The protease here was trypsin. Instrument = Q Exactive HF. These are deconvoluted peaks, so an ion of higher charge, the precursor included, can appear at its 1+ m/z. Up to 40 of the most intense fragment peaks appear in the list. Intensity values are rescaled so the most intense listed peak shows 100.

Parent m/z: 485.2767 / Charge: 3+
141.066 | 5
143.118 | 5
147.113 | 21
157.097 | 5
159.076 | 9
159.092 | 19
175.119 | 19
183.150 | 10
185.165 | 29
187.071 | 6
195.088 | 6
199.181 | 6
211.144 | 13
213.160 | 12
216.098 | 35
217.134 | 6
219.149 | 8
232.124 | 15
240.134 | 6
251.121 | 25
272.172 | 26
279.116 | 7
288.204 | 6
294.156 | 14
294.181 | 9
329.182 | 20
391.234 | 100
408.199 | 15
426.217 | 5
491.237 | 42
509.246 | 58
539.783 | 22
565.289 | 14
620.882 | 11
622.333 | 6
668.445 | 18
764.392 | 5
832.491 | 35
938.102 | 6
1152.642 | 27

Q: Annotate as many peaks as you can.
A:
147.113,y1 +K
294.181,y2 +F
391.234,y3 +P
832.491,y7
195.088,b2 +HG
294.156,b3 +V
408.199,b4 +N
509.246,b5 +T
622.333,b6 +I
491.237,b5-H2O
157.097,internal-GV
183.150,internal-IP-CO
211.144,internal-IP
216.098,internal-NT
329.182,internal-NTI

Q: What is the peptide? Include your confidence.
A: HGVNTISQIIPFK 99%

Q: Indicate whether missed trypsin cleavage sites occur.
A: Missed cleavages: none.

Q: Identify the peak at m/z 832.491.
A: Peak at m/z 832.491, assigned y7: the last 7 residues (SQIIPFK), charge 1+.